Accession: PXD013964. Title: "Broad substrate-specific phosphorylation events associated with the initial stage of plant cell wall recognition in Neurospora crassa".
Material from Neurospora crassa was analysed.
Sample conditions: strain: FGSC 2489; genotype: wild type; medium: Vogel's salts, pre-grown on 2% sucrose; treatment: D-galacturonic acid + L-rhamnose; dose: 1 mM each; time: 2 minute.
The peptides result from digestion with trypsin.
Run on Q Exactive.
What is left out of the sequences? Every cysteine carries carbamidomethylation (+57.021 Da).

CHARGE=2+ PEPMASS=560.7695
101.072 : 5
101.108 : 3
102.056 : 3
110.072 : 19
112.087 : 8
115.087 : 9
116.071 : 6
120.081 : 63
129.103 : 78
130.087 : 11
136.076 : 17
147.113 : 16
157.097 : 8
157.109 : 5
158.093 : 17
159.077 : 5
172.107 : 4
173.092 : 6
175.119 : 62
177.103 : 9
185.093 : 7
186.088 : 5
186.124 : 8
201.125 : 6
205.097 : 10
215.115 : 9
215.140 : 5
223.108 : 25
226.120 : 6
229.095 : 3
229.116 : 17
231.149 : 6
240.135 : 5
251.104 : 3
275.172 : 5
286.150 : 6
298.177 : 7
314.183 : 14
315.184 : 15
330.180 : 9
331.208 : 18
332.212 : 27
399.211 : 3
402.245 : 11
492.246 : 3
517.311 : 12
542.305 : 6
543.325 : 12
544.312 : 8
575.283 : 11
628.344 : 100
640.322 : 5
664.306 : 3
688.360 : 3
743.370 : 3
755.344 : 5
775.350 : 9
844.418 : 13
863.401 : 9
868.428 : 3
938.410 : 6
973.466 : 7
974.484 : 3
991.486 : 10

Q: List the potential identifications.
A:
  FGGGGGIGNEQK (99%)

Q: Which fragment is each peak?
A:
imm. Q	101.07
imm. K	101.11
imm. E	102.06
imm. F	120.08
y1-H2O	129.10
y1-NH3	130.09
y1	147.11
a2	177.10
b2	205.10
y2	275.17
y5	575.28
y6	688.36
y11	973.47

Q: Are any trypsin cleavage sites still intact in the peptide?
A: Zero.

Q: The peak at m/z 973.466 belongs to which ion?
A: The ion y11 accounts for m/z 973.466: the last 11 residues (GGGGGIGNEQK), charge 1+.